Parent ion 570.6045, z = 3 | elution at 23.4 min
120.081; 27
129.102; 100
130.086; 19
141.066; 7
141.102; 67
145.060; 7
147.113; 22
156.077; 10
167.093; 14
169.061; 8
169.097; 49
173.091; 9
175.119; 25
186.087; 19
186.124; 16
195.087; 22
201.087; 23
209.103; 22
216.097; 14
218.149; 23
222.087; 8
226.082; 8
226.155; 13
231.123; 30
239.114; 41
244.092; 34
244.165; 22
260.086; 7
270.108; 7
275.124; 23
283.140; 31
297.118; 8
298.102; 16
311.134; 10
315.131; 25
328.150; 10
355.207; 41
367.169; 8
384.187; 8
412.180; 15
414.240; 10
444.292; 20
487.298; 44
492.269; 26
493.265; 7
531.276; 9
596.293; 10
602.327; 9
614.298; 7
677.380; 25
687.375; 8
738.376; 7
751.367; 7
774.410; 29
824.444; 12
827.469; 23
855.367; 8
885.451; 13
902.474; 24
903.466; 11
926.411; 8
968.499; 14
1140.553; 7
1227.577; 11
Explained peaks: 147.113 y1; 218.149 y2; 355.207 y3; 492.269 y4; 677.380 y6; 824.444 y7; 968.499 y9; 1140.553 y11; 1227.577 y12; 614.298 y12²⁺; 169.097 b2; 283.140 b3; 412.180 b4; 129.102 y1-H2O; 130.086 y1-NH3; 141.102 a2; 384.187 a4; 216.097 int(ASG); 260.086 int(SGD); 297.118 int(ANE-H2O); 315.131 int(ANE); 120.081 F immonium
Matches: {"PANEASGDGSFGKHHAK": "firm"}
Mods: none
Chemical formula: C72H108N24O25
Error: -0.0 ppm
Matched intensity: 46%
Bond coverage: 12 of 16
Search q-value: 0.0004
Termini: one end was not made by the enzyme
Stretches of unproven order: P1-A2, G7-D8, G9-S10, G12-K13

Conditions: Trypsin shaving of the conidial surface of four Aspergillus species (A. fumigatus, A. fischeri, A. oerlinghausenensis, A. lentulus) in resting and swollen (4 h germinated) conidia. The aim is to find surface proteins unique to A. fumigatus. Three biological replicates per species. Conditions of this sample: material: conidial surface peptides (trypsin shaving); medium: potato dextrose agar. Proteolytic enzyme: trypsin. Data acquired on Q Exactive HF.